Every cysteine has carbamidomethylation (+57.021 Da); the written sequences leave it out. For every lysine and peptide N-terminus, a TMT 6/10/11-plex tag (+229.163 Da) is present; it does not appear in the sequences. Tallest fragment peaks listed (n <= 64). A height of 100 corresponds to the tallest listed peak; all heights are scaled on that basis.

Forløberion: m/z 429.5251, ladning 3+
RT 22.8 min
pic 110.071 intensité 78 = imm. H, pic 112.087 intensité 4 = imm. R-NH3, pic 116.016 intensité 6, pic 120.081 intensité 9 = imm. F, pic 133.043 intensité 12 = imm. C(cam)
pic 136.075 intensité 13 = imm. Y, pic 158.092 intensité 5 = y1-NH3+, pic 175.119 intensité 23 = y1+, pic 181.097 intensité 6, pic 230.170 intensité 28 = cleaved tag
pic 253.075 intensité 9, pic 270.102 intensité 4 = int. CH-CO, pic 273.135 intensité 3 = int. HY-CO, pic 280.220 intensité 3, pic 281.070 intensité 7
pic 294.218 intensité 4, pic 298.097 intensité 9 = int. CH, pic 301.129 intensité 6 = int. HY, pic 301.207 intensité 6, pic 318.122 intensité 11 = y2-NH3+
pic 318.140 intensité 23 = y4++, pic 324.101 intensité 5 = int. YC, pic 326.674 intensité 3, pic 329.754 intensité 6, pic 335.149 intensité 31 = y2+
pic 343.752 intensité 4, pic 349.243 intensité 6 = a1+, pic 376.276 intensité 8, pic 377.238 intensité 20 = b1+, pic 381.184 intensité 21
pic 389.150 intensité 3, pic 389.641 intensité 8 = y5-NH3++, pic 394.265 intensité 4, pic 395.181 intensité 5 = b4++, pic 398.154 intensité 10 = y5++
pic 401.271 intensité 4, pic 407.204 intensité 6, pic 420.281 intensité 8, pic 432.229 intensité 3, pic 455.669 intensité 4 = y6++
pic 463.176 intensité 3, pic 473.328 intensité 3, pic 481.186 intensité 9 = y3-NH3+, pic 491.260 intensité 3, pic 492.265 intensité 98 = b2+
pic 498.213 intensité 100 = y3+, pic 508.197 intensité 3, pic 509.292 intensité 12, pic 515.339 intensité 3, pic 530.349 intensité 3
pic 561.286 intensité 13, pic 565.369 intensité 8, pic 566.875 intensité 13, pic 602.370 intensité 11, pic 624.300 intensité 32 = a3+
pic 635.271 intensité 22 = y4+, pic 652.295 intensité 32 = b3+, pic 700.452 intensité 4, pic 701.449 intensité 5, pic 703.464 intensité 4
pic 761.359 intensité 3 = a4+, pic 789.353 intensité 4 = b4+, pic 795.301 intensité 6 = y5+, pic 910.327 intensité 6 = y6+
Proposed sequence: FDCHYCR
Conf.: high
Modified residues: only the fixed ones | Monoisotopic mass: 1285.5535 Da | Organism: Felis catus | Observed mass: 1285.553 Da

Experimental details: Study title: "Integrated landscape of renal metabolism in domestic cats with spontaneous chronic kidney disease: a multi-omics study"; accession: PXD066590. The sample originates from Felis catus. Sample details: material: kidney medulla. Protein cleavage by trypsin. Mass spectrometer: Orbitrap Fusion Lumos.